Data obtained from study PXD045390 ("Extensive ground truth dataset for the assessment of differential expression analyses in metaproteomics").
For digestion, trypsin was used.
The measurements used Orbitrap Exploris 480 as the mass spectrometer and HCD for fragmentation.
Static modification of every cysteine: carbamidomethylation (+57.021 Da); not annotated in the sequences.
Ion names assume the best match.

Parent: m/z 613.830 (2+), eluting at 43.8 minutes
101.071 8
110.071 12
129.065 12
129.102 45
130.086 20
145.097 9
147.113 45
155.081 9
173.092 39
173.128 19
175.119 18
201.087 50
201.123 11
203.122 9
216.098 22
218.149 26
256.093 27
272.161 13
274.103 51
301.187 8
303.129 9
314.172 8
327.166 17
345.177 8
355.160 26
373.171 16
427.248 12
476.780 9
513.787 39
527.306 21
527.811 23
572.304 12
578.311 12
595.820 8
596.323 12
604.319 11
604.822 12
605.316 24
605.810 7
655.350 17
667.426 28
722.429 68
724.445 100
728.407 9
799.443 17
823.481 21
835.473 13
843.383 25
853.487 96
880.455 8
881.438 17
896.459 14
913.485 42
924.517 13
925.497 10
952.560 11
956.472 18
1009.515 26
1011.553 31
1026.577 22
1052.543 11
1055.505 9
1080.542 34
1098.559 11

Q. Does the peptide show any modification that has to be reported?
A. Negative.

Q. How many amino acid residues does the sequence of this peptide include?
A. 11 residues in total.

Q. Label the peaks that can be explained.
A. y1 +K (147.113), y2 +A (218.149), y5 +PEQ (572.304), y6 +R (728.407), y7 +A (799.443), y8 +N (913.485), y9 +I (1026.577), y9^2 (513.787), y10^2 +E (578.311), b2 +AE (201.087), b3 +I (314.172), b6 +NAR (655.350), b8 +PE (881.438), b9 +Q (1009.515), b10 +A (1080.542), y1-H2O (129.102), y1-NH3 (130.086), y2-NH3 (201.123), y8-NH3 (896.459), a2 (173.092), a10 (1052.543), prec-H2O^2 (604.822), prec-NH3^2 (605.316), PEQ internal (355.160), imm. Q (101.071)

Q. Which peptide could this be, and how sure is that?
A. AEINARPEQAK
Confidence: 0.99

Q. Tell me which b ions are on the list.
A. b2, b3, b6, b8, b9 and b10.

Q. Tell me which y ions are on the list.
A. y1, y2, y5, y6, y7, y8, y9 and y10.

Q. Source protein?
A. Small ribosomal subunit protein bS1 (RL0952, Q1MKQ5, Rhizobium johnstonii), residues 14 to 24 (not unique: other genes encoding it, 12).